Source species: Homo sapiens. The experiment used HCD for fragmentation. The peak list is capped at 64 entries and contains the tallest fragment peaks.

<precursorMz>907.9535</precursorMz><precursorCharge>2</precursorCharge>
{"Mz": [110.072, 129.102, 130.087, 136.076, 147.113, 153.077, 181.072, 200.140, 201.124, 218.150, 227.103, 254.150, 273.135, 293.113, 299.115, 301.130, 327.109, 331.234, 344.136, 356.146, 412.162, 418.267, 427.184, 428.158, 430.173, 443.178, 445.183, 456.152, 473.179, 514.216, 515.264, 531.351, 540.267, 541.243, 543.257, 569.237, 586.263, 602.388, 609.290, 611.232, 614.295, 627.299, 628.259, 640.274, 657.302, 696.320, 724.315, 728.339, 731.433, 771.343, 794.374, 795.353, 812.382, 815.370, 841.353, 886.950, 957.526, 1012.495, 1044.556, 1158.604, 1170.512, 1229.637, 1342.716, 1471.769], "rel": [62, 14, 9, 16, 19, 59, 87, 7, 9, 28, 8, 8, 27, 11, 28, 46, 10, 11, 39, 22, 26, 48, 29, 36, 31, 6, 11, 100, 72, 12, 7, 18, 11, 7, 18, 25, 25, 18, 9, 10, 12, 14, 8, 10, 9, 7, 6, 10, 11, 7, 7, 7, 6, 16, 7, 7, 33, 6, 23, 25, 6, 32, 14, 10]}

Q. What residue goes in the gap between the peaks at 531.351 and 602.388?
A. The gap equals 71.037 and corresponds to alanine (A), which has a residue mass of 71.037.

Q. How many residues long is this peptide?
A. Its length is 16 residues.

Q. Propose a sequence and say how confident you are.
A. [+43.0058]-HYEIANSPEEAISLAK
Chance of being right: 0.99

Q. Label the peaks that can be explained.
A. 110.072 immonium H, 129.102 y1-H2O, 130.087 y1-NH3, 136.076 immonium Y, 147.113 y1, 153.077 a1, 181.072 b1, 200.140 y2-H2O, 201.124 y2-NH3, 218.150 y2, 227.103 internal-PE, 293.113 internal-YE, 331.234 y3, 344.136 b2, 356.146 internal-PEE, 418.267 y4, 427.184 internal-PEEA, 443.178 internal-SPEE, 445.183 a3, 473.179 b3, 531.351 y5, 540.267 internal-PEEAI, 586.263 b4, 602.388 y6, 627.299 internal-PEEAIS, 657.302 b5, 731.433 y7, 771.343 b6, 841.353 b7-NH3, 957.526 y9, 1044.556 y10, 1158.604 y11, 1229.637 y12, 1342.716 y13, 1471.769 y14

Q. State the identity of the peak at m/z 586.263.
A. mz=586.263; ion=b4; description=the first 4 residues (HYEI), charge 1+

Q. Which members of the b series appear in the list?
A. b1, b2, b3, b4, b5 and b6.